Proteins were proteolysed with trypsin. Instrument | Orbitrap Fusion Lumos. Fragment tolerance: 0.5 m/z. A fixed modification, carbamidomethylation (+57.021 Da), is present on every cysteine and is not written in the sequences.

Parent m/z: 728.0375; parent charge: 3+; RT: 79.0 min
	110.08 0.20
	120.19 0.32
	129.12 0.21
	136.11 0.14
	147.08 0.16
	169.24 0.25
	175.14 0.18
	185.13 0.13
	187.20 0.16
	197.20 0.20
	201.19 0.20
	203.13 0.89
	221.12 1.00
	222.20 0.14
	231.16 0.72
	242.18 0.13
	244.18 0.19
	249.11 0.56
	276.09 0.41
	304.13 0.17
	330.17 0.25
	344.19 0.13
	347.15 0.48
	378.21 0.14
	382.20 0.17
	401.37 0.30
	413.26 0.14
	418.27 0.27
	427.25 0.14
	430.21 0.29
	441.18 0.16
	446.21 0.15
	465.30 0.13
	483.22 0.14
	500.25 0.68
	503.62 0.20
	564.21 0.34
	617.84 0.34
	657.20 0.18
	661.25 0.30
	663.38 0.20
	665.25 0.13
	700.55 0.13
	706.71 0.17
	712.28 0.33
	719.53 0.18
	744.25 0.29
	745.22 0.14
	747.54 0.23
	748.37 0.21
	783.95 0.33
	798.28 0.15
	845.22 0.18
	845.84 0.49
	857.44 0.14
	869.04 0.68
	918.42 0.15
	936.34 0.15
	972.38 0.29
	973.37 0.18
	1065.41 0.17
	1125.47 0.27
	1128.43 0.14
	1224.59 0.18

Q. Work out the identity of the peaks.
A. 147.08: y1 +K, 500.25: y5, 712.28: y7 +PD, 936.34: y9 +SH, 1065.41: y10 +E, 663.38: y12(2+) +FL, 783.95: y15(2+) +AGL, 869.04: y17(2+) +GL, 276.09: b3 +AGM[Oxidation], 347.15: b4 +A, 446.21: b5 +V, 744.25: b9, 857.44: b10 +L, 483.22: y5-17, 129.12: b2 or y1-18, 918.42: y9-18 or y18(2+), 110.08: imm. H, 120.19: imm. F, 745.22: b9 iso1

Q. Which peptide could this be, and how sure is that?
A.
* AGM[Oxidation]AVGLAGLFLESHPDPANAK (0.99)

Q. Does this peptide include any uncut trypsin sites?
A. It has none.

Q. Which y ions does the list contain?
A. y1, y5, y7, y9, y10, y12, y15 and y17.

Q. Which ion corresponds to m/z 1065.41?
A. m/z 1065.41 corresponds to y10, i.e. the last 10 residues (ESHPDPANAK), charge 1+.